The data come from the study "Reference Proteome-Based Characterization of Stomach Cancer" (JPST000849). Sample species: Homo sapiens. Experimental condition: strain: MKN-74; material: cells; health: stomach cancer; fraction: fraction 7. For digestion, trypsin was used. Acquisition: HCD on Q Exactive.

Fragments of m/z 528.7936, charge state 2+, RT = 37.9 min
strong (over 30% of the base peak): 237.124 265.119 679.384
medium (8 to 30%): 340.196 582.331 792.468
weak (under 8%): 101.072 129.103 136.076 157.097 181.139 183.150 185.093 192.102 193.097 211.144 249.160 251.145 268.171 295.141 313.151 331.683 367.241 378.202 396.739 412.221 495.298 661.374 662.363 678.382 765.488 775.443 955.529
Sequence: TYLPSQVSR[+6.0201] [0.99]
PTMs: a heavy SILAC label on R9 | Formula: C40[13C]6H75N13O15 | Monoisotopic mass: 1055.5707 Da | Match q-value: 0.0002 | Source protein: Coatomer subunit beta' (COPB2, P35606) | Protein positions: 760-768 | Observed mass: 1055.573 Da | Order taken from the database: none
Fragment assignments:
mz,ion
101.072,imm(Q)
136.076,imm(Y)
157.097,internal-PS-CO
181.139,y1
183.150,internal-LP-CO
185.093,internal-PS
211.144,internal-LP
237.124,a2
251.145,y2-NH3
265.119,b2
268.171,y2
295.141,internal-PSQ-H2O
313.151,internal-PSQ
331.683,y6-NH3^2
340.196,y6^2
367.241,y3
378.202,b3
396.739,y7^2
412.221,internal-PSQV
495.298,y4
582.331,y5
661.374,y6-H2O
662.363,y6-NH3
679.384,y6
775.443,y7-NH3
792.468,y7
955.529,y8